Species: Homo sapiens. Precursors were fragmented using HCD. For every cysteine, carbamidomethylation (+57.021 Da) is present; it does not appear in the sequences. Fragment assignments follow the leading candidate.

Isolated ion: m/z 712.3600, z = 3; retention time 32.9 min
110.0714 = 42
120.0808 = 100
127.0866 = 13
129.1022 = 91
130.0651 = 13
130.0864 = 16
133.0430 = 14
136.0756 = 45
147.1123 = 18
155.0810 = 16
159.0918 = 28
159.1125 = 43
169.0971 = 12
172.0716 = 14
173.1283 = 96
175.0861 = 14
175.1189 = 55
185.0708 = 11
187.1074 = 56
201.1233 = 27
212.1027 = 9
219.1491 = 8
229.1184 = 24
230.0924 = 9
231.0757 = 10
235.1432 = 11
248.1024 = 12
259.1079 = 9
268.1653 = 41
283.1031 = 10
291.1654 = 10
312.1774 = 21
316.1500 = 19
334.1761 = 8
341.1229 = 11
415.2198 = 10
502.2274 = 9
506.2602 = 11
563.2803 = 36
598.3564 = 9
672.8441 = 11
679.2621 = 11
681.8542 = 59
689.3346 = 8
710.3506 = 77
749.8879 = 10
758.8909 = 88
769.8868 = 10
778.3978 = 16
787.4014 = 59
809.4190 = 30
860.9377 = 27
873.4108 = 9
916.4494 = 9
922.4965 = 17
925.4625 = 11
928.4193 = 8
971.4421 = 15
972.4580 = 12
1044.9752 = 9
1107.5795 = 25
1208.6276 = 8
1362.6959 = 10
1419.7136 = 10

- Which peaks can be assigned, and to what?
  110.0714 imm. H; 120.0808 imm. F; 127.0866 internal-GP-CO; 155.0810 internal-GP; 159.1125 a2; 169.0971 b2-H2O; 175.1189 y1; 187.1074 b2; 201.1233 internal-VE-CO; 212.1027 internal-GPG; 229.1184 internal-VE; 268.1653 b3-H2O; 312.1774 y2; 316.1500 internal-SVE; 415.2198 b4; 506.2602 y4; 563.2803 y5; 672.8441 y13-H2O++; 681.8542 y13++; 710.3506 y6; 749.8879 y15-H2O++; 758.8909 y15++; 778.3978 y16-H2O++; 787.4014 y16++; 809.4190 y7; 860.9377 y17++; 916.4494 y18-H2O++; 922.4965 y8; 925.4625 y18++; 1107.5795 y10; 1208.6276 y11; 1362.6959 y13; 1419.7136 y14

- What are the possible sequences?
  VSVEFGPGPGTGQLVFGGHHR
Estimated confidence: 90%

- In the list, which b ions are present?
  b2 and b4.

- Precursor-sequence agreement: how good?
  Theoretical m/z 712.3642; mass error -5.9 ppm.